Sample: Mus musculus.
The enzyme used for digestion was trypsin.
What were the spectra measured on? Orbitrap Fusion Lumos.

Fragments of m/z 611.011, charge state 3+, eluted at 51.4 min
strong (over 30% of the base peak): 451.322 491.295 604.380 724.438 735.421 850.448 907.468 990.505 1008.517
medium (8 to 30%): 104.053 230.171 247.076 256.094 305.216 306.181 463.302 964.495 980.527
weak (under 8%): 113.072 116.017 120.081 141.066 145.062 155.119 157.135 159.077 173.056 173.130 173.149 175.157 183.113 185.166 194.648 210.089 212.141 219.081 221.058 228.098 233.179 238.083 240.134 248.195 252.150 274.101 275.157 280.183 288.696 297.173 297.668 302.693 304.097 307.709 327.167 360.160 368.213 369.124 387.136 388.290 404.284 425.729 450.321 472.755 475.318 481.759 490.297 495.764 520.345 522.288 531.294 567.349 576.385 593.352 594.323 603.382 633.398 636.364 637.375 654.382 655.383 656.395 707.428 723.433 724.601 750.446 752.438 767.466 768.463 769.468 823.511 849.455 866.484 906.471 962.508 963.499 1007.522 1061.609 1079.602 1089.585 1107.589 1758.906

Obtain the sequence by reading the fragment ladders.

The neutral mass calculated from the precursor m/z 611.011 and charge 3+ is 1830.011 Da.

Starting from water plus a proton (19.018), the y series reads from the C-terminus:
y1 451.322: +432.304 = K(+304.21)
y3 724.438: +273.116 = a gap, perhaps C(+57.02) + L/I, or S + W
y4 823.511: +99.073 = V
From the end of the y ladder to the whole peptide (MH+): 1007.51 = an unresolved gap

Reading from the N-terminal end, the b series starts at a proton (1.007):
b1 491.295: +490.288 = W with the terminal +304.21
b2 604.380: +113.085 = L/I
b3 735.421: +131.041 = M
b4 850.448: +115.027 = D
b5 907.468: +57.020 = G
b6 1008.517: +101.049 = T
b7 1107.589: +99.072 = V
Remaining mass between the last b ion and MH+ - H2O: 705.42 = an unresolved gap

That gives [TMTpro]-WLMDGTV{273.116}K[TMTpro]; these steps do not settle the rest. Any L could be I.

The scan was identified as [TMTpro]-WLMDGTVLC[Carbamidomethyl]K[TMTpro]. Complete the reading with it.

LC[Carbamidomethyl] accounts for the 273.116 gap (calc. 273.115).
The whole peptide comes to 1830.003 Da, against 1830.011 measured.

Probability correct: 99%
Ions assigned: M immonium (104.053) | internal GT-H2O (141.066) | internal DG-CO (145.062) | internal GT (159.077) | internal DG (173.056) | internal MD-CO (219.081) | internal MD (247.076) | y(2)-NH3^2 (297.668) | internal MDG (304.097) | whole tag (305.216) | y(2)^2 (306.181) | internal LMD (360.160) | y(1) (451.322) | a(1) (463.302) | b(1) (491.295) | a(2) (576.385) | y(2)-NH3 (594.323) | b(2) (604.380) | a(3) (707.428) | y(3) (724.438) | b(3) (735.421) | y(4) (823.511) | b(4) (850.448) | b(5) (907.468) | a(6) (980.527) | b(6)-H2O (990.505) | b(6) (1008.517) | b(7)-H2O (1089.585) | b(7) (1107.589)